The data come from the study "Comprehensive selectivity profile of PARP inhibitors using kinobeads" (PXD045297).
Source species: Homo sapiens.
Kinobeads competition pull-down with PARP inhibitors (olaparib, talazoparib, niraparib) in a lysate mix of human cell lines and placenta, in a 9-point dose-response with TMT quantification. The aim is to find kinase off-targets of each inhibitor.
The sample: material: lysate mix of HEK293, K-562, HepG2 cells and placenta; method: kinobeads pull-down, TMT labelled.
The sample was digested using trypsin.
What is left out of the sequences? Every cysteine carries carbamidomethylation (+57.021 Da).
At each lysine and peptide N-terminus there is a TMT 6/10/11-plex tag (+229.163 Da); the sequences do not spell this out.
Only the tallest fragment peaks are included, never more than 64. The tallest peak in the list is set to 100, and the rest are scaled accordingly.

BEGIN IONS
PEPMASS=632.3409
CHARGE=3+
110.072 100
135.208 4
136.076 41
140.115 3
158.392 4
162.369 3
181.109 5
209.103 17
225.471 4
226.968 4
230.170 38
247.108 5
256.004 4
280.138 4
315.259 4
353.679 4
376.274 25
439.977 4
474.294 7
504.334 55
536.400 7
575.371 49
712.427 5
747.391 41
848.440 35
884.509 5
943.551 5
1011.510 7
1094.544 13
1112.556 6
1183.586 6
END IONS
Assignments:
m/z 376.27: y1
m/z 504.33: y3
m/z 575.37: y4
m/z 712.43: y5
m/z 884.51: y7
m/z 474.29: b2
m/z 747.39: b5
m/z 848.44: b6
m/z 1011.51: b7
m/z 1112.56: b8
m/z 1183.59: b9
m/z 1094.54: b8-H2O
m/z 315.26: a1
m/z 181.11: internal AH-CO
m/z 209.10: internal AH
m/z 280.14: internal AHA
m/z 110.07: Imm-H
m/z 136.08: Imm-Y
m/z 230.17: cleaved tag
Assignment: LMTGDTYTAHAGAK (prob. 99%)
Mods: only the fixed ones
Precursor error: -0.8 ppm
Matched intensity: 90%
Bonds covered: 9 of 13
Measured neutral mass: 1894.001 Da
Residues the ladder does not order: L1-M2, T3-D5, G12-A13